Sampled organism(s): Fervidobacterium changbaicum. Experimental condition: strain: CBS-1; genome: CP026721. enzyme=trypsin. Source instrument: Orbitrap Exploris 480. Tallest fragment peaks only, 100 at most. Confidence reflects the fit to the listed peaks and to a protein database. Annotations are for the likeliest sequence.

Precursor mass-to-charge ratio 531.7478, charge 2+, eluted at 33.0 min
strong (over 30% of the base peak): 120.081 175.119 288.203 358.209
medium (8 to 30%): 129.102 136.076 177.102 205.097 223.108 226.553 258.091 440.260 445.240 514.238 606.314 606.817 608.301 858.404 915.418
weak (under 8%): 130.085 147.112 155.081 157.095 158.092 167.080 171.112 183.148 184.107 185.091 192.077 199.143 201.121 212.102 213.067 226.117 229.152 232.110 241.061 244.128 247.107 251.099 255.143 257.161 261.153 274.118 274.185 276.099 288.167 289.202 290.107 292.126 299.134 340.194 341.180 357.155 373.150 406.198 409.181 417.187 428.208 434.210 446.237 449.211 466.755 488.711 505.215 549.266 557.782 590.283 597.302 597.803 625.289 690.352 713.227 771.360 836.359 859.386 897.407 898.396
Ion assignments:
| m/z | ion |
|---|---|
| 147.112 | y1 +K |
| 261.153 | y2 +N |
| 358.209 | y3 +P |
| 445.240 | y4 +S |
| 608.301 | y5 +Y |
| 771.360 | y6 +Y |
| 858.404 | y7 +S |
| 915.418 | y8 +G |
| 205.097 | b2 +FG |
| 292.126 | b3 +S |
| 129.102 | y1-H2O |
| 130.085 | y1-NH3 |
| 244.128 | y2-NH3 |
| 340.194 | y3-H2O |
| 341.180 | y3-NH3 |
| 428.208 | y4-NH3 |
| 590.283 | y5-H2O |
| 897.407 | y8-H2O |
| 898.396 | y8-NH3 |
| 449.211 | y8-H2O²⁺ |
| 274.118 | b3-H2O |
| 177.102 | a2 |
| 157.095 | internal SP-CO |
| 167.080 | internal SP-H2O |
| 184.107 | internal PN-CO |
| 185.091 | internal SP |
| 212.102 | internal PN |
| 299.134 | internal SPN |
| 120.081 | imm. F |
| 136.076 | imm. Y |
Shortlist:
1. FGSYYSPNK, 99%
Monoisotopic mass: 1061.4818 Da
Error: -0.7 ppm
Matched intensity: 55%
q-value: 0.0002
Protein match: Phosphatidate cytidylyltransferase (CBS1_08325, A0ABX5QV06)
Residues: 163-171
Stretches of unproven order: none